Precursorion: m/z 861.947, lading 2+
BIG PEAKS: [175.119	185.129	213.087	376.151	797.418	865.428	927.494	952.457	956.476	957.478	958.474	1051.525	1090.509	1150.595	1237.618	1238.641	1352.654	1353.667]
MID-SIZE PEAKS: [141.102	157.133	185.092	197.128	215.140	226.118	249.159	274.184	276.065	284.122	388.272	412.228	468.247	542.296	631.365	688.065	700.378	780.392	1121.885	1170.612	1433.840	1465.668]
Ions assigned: 175.119 (y1); 865.428 (y7); 952.457 (y8); 1051.525 (y9); 1150.595 (y10); 1237.618 (y11); 1352.654 (y12); 797.418 (y14(2+)); 468.247 (b4-H2O); 215.140 (a2); 1353.667 (y12+i)
Putative IDs:
  EIKDSVVSGFQWATR: secure, 99%
Mods: none
Chemical formula: C77H119N21O24
Explained intensity: 37%
Source protein: Elongation factor 2 (MMYC01_204380, A0A175W8E2)
Peptide ends: one end was not made by the enzyme
Order not fixed by the main ion series: I2-K3, G9-T14

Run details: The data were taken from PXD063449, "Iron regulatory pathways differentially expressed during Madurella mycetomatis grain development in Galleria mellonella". The biological source of the sample is Madurella mycetomatis. Sample details: strain: MM55; material: mycelia; treatment: iron limitation; time: 7 days; medium: iron-deplete yeast nitrogen base with glucose and glutamine, pH 6.5; extract: SDS lysate, FASP tryptic digest. Proteolysis was carried out with trypsin. MS/MS on Q Exactive, fragmentation by HCD.